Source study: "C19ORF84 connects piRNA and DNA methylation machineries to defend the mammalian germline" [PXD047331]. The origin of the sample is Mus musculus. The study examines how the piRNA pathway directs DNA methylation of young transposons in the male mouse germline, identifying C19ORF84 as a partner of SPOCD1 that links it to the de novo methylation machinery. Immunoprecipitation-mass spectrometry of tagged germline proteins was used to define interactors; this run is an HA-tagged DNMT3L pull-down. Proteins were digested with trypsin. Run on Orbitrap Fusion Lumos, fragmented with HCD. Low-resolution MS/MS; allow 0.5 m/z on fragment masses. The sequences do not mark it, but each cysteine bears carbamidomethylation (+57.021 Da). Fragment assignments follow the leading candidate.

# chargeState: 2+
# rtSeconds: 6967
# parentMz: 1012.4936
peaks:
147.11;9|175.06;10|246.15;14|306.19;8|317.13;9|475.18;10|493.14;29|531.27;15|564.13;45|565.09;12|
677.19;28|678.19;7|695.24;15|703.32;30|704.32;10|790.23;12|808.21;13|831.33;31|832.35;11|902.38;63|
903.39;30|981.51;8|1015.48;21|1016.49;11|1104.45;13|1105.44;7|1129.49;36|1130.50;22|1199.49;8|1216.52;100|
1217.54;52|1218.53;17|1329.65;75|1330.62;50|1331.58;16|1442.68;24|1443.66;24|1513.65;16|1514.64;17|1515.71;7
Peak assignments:
ion	m/z
y(1)	175.06
y(2)	246.15
y(3)	317.13
b(4)-H2O	493.14
y(5)	531.27
b(5)-H2O	564.13
b(5)-H2O isotope	565.09
b(6)-H2O	677.19
b(6)	695.24
y(7)	703.32
y(7) isotope	704.32
b(7)-H2O	790.23
b(7)	808.21
y(8)	831.33
y(8) isotope	832.35
y(9)	902.38
y(9) isotope	903.39
a(9)	981.51
y(10)	1015.48
y(10) isotope	1016.49
b(10)-H2O	1104.45
y(11)	1129.49
y(11) isotope	1130.50
y(12)-NH3	1199.49
y(12)	1216.52
y(12) isotope	1217.54
y(13)	1329.65
y(13) isotope	1330.62
y(14)	1442.68
y(14) isotope	1443.66
y(15)	1513.65
y(15) isotope	1514.64
Best match: EM[Oxidation]SM[Oxidation]ALLSNLAQGDTLAAR
Reliability: almost certain
Not ruled out: nothing close
Modifications: oxidation on M2 and oxidation on M4
Molecular formula: C82H142N24O31S2
Theoretical neutral mass: 2022.9714 Da
Matched intensity: 91%
Backbone bonds with an ion: 13 of 18
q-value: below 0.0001
Observed mass: 2022.973 Da
Order not shown by the fragments: E1-M4, G13-D14, T15-L16